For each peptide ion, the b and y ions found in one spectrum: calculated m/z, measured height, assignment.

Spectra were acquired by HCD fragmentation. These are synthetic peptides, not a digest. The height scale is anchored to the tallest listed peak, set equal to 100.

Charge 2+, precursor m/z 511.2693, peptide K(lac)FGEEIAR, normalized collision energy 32
175.119 15 y1+
246.156 10 y2+
348.192 12 b2+
359.240 7 y3+
388.695 1 b6++
405.213 11 b3+
411.211 3 y7++
488.283 15 y4+
617.325 9 y5+
663.298 1 b5+
674.347 100 y6+
776.383 1 b6+
821.415 40 y7+

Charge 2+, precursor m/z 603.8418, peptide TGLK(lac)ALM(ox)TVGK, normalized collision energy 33
147.113 31 y1+
159.076 25 b2+
204.134 44 y2+
272.160 27 b3+
303.203 15 y3+
402.220 3 b7++
404.250 23 y4+
468.265 24 y8++
472.277 14 b4+
524.807 6 y9++
543.314 10 b5+
551.286 22 y5+
656.398 5 b6+
664.370 47 y6+
735.407 100 y7+
803.433 2 b7+
904.481 3 b8+
935.523 61 y8+
1048.607 7 y9+
1105.629 4 y10+

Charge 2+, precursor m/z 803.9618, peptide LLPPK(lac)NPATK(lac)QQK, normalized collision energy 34
147.113 10 y1+
227.175 5 b2+
275.171 6 y2+
403.230 3 y3+
603.346 3 y4+
642.351 14 y10++
690.878 100 y11++
704.394 3 y5+
872.484 17 y7+
986.527 7 y8+
1186.643 2 y9+
1283.695 8 y10+
1380.748 9 y11+